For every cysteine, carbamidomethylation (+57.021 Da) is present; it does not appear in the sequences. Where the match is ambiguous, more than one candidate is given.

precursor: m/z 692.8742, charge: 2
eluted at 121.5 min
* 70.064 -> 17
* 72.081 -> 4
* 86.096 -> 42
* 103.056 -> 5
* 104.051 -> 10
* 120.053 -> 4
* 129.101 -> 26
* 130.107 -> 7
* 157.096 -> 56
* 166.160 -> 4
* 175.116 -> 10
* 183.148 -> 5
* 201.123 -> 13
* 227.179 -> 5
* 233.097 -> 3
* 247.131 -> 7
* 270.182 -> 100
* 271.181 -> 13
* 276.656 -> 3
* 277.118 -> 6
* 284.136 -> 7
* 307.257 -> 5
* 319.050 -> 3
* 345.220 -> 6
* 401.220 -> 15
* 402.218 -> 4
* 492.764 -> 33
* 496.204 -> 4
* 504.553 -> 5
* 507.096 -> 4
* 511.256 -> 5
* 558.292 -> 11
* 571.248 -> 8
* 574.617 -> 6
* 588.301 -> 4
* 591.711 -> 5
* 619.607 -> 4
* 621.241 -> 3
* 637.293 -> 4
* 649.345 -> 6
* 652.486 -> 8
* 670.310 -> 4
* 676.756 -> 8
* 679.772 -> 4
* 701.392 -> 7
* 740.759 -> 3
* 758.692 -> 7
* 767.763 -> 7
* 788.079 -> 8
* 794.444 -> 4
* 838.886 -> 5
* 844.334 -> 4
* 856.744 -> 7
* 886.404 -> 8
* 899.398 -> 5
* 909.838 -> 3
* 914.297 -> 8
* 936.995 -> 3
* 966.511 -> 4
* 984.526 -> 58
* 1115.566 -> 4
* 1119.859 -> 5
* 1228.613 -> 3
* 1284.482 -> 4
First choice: [Carbamyl]-ILMPWLNEGIR [90%]
Chemical formula: C63H101N17O16S
Theoretical neutral mass: 1383.7333 Da
Matched intensity: 64%
Bonds covered: 7 of 10
Protein: 3-hydroxyacyl-CoA dehydrogenase (hbd1, I3R4Q6)
Location: 196-206
Protein's organism: Haloferax mediterranei
Measured neutral mass: 1383.734 Da
Assigned peaks:
70.06: imm(P)
86.10: imm(L/I)
104.05: imm(M)
129.10: a1
157.10: b1
175.12: y1
270.18: b2
271.18: y2-NH3
284.14: int PW
345.22: y3
401.22: b3
492.76: y8++
558.29: y9++
588.30: y5
701.39: y6
966.51: y8-H2O
984.53: y8
1115.57: y9

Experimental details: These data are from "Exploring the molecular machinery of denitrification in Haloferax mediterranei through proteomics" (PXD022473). Sample organism: Haloferax mediterranei ATCC 33500. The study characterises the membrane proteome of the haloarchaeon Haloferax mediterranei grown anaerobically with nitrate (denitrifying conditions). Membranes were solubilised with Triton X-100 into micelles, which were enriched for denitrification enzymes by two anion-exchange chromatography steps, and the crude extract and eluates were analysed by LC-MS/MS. Sample details: strain: R-4 (ATCC 33500); material: membrane fraction (detergent micelles); genotype: wild type; treatment: anaerobic with 50 mM nitrate (denitrifying); time: 6 days anaerobic incubation; medium: 20% salt water with 0.5% yeast extract; extract: Triton X-100 solubilised membrane proteins; method: reversed-phase peptide LC, positive ESI QTOF, Auto MS/MS. Cleavage enzyme: trypsin. Fragment ions were generated by CID.